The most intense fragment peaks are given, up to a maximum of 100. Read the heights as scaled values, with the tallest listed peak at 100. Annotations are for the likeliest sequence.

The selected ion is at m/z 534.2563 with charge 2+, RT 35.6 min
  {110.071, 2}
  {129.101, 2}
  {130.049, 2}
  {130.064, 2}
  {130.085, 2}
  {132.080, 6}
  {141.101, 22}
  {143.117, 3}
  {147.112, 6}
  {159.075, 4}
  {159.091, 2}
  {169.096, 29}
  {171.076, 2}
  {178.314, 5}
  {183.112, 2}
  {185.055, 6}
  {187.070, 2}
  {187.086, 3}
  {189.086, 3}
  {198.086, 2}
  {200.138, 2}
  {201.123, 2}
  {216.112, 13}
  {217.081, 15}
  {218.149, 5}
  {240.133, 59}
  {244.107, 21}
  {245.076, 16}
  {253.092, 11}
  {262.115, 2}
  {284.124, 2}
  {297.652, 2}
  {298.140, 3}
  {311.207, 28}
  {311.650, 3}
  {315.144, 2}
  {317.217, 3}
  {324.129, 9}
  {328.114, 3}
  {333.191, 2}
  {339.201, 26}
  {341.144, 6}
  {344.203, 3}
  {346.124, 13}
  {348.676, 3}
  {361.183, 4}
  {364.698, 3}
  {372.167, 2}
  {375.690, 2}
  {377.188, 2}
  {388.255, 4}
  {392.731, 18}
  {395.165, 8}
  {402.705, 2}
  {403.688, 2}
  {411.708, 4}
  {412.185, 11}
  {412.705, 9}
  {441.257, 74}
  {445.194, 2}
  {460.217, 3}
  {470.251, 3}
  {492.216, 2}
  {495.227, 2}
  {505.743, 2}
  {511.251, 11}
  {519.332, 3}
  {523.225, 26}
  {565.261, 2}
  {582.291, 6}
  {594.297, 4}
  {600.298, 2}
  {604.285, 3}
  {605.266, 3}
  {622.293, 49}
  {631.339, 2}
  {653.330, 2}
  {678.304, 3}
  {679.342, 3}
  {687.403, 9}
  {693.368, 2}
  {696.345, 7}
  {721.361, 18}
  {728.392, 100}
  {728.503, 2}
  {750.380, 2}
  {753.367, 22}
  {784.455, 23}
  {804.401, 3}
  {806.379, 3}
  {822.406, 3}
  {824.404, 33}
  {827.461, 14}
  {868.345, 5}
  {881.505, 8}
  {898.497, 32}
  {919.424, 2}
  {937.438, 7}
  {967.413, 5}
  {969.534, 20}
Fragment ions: y(1) +K 147.112, y(2) +W 333.191, y(3) +H 470.251, y(5) +PE 696.345, y(5)^2 348.676, y(6) +G 753.367, y(6)^2 377.188, y(7) +A 824.404, y(7)^2 412.705, y(8)^2 +W 505.743, b(2) +GW 244.107, b(3) +A 315.144, b(4) +G 372.167, y(1)-H2O 129.101, y(1)-NH3 130.085, a(2) 216.112, immonium H 110.071, immonium W 159.091
Hits:
1. GWAGPEHWK (0.90)
Formula: C51H66N14O12
Monoisotopic mass: 1066.4985 Da
Precursor mass error: -0.4 ppm
Explained intensity: 14%
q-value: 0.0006

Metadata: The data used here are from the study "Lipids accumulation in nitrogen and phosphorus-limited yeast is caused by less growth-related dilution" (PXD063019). Species in the dataset: Yarrowia lipolytica and Rhodotorula toruloides. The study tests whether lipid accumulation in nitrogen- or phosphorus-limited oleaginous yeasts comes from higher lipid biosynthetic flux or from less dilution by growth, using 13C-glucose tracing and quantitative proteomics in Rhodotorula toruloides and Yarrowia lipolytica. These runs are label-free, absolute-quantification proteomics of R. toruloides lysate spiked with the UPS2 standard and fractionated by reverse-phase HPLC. Recorded for this sample: strain: IFO0880; material: cells; method: label-free data-dependent acquisition, Orbitrap Fusion Lumos. Enzyme used for proteolysis: trypsin. The fragmentation method was HCD.